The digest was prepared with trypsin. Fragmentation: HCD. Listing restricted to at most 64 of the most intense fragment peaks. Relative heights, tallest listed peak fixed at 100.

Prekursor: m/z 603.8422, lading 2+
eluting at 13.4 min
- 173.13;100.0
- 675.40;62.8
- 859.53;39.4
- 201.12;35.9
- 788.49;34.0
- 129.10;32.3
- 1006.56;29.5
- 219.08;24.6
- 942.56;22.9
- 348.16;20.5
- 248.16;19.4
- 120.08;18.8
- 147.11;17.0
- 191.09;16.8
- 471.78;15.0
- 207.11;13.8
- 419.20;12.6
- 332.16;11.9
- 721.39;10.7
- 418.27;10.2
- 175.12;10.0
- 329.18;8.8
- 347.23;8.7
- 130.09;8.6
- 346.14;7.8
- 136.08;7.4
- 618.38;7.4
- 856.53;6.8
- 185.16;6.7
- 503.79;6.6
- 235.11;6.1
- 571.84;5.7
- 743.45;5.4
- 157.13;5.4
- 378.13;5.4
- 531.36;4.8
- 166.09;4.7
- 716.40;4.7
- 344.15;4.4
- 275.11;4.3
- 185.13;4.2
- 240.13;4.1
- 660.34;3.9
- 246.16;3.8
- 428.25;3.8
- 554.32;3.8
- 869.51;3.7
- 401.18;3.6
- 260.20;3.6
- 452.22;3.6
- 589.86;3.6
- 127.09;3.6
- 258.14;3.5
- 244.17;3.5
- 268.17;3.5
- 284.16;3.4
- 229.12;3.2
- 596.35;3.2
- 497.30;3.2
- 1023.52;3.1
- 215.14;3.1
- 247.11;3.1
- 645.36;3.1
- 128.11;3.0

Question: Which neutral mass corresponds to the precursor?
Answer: Computed: 1205.670 Da. Method: (m/z − 1.00728) × 2.

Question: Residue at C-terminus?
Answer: K = lysine.

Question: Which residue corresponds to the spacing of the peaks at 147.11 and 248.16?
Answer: A difference of 101.05 is observed; it matches threonine (T), residue mass 101.05.

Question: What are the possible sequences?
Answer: TVM(+15.99)ALGSLAVTK (confidence 99%)

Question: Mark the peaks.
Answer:
129.10  y1-H2O
130.09  y1-NH3
147.11  y1
157.13  internal-AL-CO
173.13  a2
185.13  internal-AL
191.09  internal-M(+15.99)A-CO
201.12  b2
219.08  internal-M(+15.99)A
240.13  internal-LGS-H2O
247.11  internal-VM(+15.99)
248.16  y2
258.14  internal-LGS
284.16  b3-CH4SO
329.18  internal-ALGS
332.16  internal-M(+15.99)AL
347.23  y3
348.16  b3
401.18  b4-H2O
418.27  y4
419.20  b4
471.78  y10-CH4SO²⁺
503.79  y10²⁺
571.84  parent-CH4SO²⁺
618.38  y6
675.40  y7
788.49  y8
859.53  y9
942.56  y10-CH4SO
1006.56  y10

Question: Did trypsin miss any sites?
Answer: None present.

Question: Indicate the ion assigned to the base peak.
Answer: The peak at m/z 173.13 is assigned to a2, which represents the first 2 residues (TV), charge 1+, minus CO.

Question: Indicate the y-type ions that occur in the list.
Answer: y1, y2, y3, y4, y6, y7, y8, y9 and y10.

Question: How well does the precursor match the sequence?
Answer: The computed m/z is 603.8418; the error is therefore +0.7 ppm.